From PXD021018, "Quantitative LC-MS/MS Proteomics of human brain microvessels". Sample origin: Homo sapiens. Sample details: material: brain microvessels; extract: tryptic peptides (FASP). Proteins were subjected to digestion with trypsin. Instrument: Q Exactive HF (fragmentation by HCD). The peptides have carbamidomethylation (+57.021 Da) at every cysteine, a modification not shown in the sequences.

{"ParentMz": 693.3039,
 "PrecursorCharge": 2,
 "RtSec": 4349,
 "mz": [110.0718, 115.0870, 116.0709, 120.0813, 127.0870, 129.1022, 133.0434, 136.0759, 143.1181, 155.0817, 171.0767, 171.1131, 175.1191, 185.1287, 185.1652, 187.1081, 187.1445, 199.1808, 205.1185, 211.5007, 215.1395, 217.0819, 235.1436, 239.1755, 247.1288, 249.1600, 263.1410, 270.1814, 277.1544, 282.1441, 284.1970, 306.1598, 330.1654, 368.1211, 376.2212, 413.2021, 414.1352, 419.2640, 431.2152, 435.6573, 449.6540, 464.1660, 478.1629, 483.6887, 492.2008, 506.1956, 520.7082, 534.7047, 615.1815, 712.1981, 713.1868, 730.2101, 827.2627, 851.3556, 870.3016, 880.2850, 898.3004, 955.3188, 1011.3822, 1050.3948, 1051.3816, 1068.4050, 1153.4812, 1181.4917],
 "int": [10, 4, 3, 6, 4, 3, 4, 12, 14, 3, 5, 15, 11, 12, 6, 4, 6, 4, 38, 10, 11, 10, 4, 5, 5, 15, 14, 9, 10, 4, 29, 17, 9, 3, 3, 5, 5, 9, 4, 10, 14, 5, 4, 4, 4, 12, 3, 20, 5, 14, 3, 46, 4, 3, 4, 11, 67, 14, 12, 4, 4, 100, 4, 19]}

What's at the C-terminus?
S (serine).

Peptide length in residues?
Peptide length = 13 residues.

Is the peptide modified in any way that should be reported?
No reportable modification.

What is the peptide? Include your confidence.
CDSHDDPALGLVS (99%)

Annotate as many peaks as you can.
- b10, 1068.4050
- b8, 898.3004
- b6, 730.2101
- y2, 205.1185
- internal LGL, 284.1970
- b10^2, 534.7047
- b11, 1181.4917
- internal LG, 171.1131
- internal LG-28, 143.1181
- b8^2, 449.6540
- b6-18, 712.1981
- b9, 1011.3822
- internal AL, 185.1287
- b9^2, 506.1956
- b8-18, 880.2850
- immonium H, 110.0718
- internal GLV, 270.1814
- b5, 615.1815
- b7^2, 414.1352
- b7, 827.2627
- y2-18, 187.1081
- a1, 133.0434
- b10-18, 1050.3948
- a8, 870.3016
- internal HDD, 368.1211